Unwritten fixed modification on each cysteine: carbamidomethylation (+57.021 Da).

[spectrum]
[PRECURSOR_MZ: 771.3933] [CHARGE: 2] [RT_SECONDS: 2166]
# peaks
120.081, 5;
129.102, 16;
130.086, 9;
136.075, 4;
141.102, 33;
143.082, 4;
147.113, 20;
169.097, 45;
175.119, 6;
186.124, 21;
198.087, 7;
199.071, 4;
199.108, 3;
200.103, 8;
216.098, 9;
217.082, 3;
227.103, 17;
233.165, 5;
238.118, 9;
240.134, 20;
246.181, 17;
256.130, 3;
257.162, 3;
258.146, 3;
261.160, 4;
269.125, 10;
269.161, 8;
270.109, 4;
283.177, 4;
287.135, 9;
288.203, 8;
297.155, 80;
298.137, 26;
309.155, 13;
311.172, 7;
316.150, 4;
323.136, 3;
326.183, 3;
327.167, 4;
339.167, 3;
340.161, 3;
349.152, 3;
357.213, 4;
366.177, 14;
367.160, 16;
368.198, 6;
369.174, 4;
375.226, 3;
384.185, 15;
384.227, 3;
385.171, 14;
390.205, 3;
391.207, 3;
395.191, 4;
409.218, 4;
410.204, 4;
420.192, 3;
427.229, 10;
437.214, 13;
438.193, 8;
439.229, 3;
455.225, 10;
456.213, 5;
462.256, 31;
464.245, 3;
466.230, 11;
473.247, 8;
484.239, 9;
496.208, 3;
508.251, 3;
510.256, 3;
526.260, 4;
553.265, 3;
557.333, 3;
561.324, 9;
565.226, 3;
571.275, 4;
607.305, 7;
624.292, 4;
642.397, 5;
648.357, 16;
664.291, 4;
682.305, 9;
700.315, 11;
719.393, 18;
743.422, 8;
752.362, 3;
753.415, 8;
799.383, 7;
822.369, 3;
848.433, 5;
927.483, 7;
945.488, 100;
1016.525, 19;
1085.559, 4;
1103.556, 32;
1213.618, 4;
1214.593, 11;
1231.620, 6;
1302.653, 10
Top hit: AAPAQSAPEASVSEVK
Confidence: 99%
Runners-up: none found
Modifications: none
Chemical formula: C65H108N18O25
Monoisotopic mass: 1540.7733 Da
Precursor mass error: -0.8 ppm
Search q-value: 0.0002
Protein: Chemotaxis protein CheA (cheA, F7IW68)
Location: 287-302
Protein's organism: Treponema denticola
Order not shown by the fragments: none
Assignments: 945.49 is y9 | 297.16 is internal PAQ | 1103.56 is y11 | 462.26 is y4 | 298.14 is internal APE | 147.11 is y1 | 240.13 is b3 | 1016.53 is y10 | 719.39 is y7 | 246.18 is y2 | 129.10 is y1-18 | 648.36 is y6 | 384.19 is internal PAQS | 385.17 is internal SAPE | 1214.59 is y12-17 | 269.13 is internal AQS-18 | 1302.65 is y13 | 455.23 is internal PAQSA | 130.09 is y1-17 | 238.12 is internal SAP-18 | 561.32 is y5 | 484.24 is internal PEASV | 287.14 is internal AQS | 473.25 is y9^2+ | 607.31 is y12-18^2+ | 927.48 is y9-18 | 311.17 is b4 | 1231.62 is y12 | 848.43 is y8 | 316.15 is internal VSE | 571.28 is internal PEASVS | 357.21 is y3-18 | 369.17 is internal APEA | 526.26 is b6 | 283.18 is a4 | 143.08 is b2 | 375.23 is y3 | 256.13 is internal SAP | 258.15 is internal ASV | 464.25 is y9-18^2+ | 508.25 is b6-18 | 439.23 is b5

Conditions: Organism(s): Treponema denticola ATCC 35405. SDS-PAGE for 6 min, in-gel trypsin digestion, Orbitrap (Q Exactive) LC-MS/MS, label-free quantification with MaxQuant. Conditions of this sample: strain: ATCC 35405. Digestion was done with trypsin. Data acquired on Q Exactive.